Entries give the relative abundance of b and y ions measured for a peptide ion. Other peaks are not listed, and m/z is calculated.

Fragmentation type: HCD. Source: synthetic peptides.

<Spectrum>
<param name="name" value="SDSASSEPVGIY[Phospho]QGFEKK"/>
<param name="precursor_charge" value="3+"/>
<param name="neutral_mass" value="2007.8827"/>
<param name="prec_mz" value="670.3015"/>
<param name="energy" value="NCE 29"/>
<m_z>147.113 203.066 275.208 290.098 361.135 404.250 448.167 490.218 546.760 551.319 575.271 608.340 624.805 673.331 736.399 737.853 781.369 824.885 860.403 903.919 961.433 979.428 1092.513 1149.534 1248.602 1345.655</m_z>
<height>4.0 49.0 7.0 20.0 4.0 2.0 2.0 4.0 2.0 2.0 17.0 7.0 4.0 100.0 4.0 5.0 14.0 39.0 13.0 18.0 4.0 17.0 4.0 24.0 3.0 14.0</height>
<assignment>"y1" "b2" "y2" "b3" "b4" "y3" "b5" "y7^2+" "y8^2+" "y4" "y9^2+" "y5" "y10^2+" "y11^2+" "y6" "y12^2+" "y13^2+" "y14^2+" "y15^2+" "y16^2+" "y17^2+" "y7" "y8" "y9" "y10" "y11"</assignment>
</Spectrum>

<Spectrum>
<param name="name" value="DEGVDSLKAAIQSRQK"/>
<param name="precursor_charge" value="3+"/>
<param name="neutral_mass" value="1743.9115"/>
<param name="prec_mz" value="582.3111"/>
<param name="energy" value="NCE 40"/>
<m_z>147.113 245.077 259.656 275.171 302.098 380.227 401.167 415.746 431.272 451.264 515.312 516.194 518.305 571.854 615.370 646.363 672.883 722.418 750.928 759.447 815.450 830.484 901.521 915.442 986.479 1029.616 1142.700 1229.732</m_z>
<height>7.0 76.0 1.0 3.0 55.0 2.0 2.0 2.0 6.0 10.0 23.0 1.0 26.0 7.0 14.0 49.0 26.0 6.0 30.0 32.0 2.0 58.0 100.0 2.0 3.0 34.0 4.0 3.0</height>
<assignment>"y1" "b2" "y4^2+" "y2" "b3" "y6^2+" "b4" "y7^2+" "y3" "y8^2+" "y9^2+" "b5" "y4" "y10^2+" "y11^2+" "y5" "y12^2+" "y13^2+" "y14^2+" "y6" "y15^2+" "y7" "y8" "b9" "b10" "y9" "y10" "y11"</assignment>
</Spectrum>

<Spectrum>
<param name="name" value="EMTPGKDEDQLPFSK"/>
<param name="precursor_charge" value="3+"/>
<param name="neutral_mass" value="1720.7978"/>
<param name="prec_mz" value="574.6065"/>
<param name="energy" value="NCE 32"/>
<m_z>147.113 234.145 239.637 261.090 362.138 381.213 478.266 591.350 603.804 632.314 680.841 719.409 731.365 834.436 963.478 1078.505 1206.600 1263.622</m_z>
<height>12.0 32.0 8.0 13.0 3.0 12.0 100.0 15.0 10.0 15.0 61.0 9.0 18.0 6.0 4.0 10.0 3.0 4.0</height>
<assignment>"y1" "y2" "y4^2+" "b2" "b3" "y3" "y4" "y5" "y10^2+" "y11^2+" "y12^2+" "y6" "y13^2+" "y7" "y8" "y9" "y10" "y11"</assignment>
</Spectrum>